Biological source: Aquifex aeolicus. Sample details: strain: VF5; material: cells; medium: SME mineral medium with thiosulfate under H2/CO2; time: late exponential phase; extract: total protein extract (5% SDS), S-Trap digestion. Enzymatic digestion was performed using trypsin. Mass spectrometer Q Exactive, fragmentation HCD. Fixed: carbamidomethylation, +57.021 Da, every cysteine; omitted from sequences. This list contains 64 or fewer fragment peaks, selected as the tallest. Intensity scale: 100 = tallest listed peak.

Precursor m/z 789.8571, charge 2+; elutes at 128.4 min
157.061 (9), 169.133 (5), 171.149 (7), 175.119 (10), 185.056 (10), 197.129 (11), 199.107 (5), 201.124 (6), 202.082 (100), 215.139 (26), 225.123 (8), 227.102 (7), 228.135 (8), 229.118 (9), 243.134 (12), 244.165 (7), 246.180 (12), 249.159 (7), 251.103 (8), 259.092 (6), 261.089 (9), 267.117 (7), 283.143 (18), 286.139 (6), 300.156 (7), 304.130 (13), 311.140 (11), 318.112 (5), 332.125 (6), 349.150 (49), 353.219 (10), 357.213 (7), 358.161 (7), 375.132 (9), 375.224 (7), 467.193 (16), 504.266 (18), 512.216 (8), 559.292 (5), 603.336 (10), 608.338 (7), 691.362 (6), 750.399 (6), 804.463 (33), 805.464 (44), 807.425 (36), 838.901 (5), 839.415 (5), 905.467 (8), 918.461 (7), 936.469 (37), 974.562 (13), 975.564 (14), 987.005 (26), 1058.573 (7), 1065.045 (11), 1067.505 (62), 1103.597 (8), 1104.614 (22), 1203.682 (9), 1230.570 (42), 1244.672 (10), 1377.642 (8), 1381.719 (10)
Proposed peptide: SNFYMEGFVEEVK
Estimated probability: 99%
Modified residues: none; Formula: C72H103N15O23S; Precursor error: -4.8 ppm; Share of listed intensity explained: 53%; Protein match: L-seryl-tRNA(Sec) selenium transferase (selA, O67140); Species: Aquifex aeolicus; Neutral mass: 1577.700 Da
Peak identities:
185.056 b2-NH3
201.124 int VE-CO
202.082 b2
229.118 int VE
246.180 y2
259.092 int EE
261.089 int ME
283.143 int FY-CO
311.140 int FY
318.112 int MEG
332.125 b3-NH3
349.150 b3
357.213 y3-H2O
358.161 int VEE
375.224 y3
504.266 y4
512.216 b4
603.336 y5
750.399 y6
807.425 y7
918.461 y8-H2O
936.469 y8
1067.505 y9
1230.570 y10
1377.642 y11
Likely co-fragmented peptide: GGMEVEGIPVFNTVK [z=2] - b4 375.132, y5 608.338, y7 804.463, y9 974.562